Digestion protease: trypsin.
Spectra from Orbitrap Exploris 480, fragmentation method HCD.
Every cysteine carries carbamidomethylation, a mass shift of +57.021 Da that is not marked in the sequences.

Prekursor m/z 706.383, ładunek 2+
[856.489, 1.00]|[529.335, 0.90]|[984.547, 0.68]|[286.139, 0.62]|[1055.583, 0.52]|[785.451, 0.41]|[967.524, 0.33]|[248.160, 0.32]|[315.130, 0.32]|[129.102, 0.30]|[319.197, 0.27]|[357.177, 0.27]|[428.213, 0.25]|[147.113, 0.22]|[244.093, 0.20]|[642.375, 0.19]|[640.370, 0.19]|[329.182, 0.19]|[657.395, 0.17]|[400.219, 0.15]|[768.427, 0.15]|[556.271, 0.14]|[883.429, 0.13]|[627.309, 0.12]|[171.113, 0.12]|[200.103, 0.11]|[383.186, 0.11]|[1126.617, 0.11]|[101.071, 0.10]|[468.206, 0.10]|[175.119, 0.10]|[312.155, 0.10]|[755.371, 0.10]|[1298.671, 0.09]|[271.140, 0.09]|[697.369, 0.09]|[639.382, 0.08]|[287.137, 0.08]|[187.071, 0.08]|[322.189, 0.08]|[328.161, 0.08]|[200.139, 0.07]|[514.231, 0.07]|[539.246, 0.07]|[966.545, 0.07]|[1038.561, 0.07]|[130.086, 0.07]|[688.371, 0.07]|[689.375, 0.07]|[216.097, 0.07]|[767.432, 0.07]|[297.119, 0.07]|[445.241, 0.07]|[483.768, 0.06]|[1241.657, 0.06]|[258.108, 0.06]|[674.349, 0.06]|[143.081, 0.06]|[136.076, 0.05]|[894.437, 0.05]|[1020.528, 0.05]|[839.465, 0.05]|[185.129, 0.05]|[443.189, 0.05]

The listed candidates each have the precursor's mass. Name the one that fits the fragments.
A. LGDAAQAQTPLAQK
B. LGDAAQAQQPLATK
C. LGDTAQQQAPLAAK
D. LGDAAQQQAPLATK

Choice B, LGDAAQAQQPLATK. In terms of matched b and y ions, the counts are 16 for A, 20 for B, 6 for C and 16 for D.

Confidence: secure
Peak annotations: 101.07 imm. Q; 129.10 y1-18; 130.09 y1-17; 143.08 int AA; 147.11 y1; 171.11 b2; 185.13 int LA; 187.07 int DA; 200.10 int AQ; 244.09 int GDA; 248.16 y2; 258.11 int DAA; 271.14 int AAQ; 286.14 b3; 315.13 int GDAA; 319.20 y3; 328.16 int QAQ; 329.18 a4; 357.18 b4; 400.22 a5; 428.21 b5; 483.77 y9-18(2+); 529.34 y5; 539.25 b6-17; 556.27 b6; 627.31 b7; 639.38 y6-18; 640.37 y6-17; 657.40 y6; 697.37 p-18(2+); 755.37 b8; 768.43 y7-17; 785.45 y7; 839.47 y8-17; 856.49 y8; 883.43 b9; 966.55 y9-18; 967.52 y9-17; 984.55 y9; 1038.56 y10-17; 1055.58 y10; 1126.62 y11; 1241.66 y12; 1298.67 y13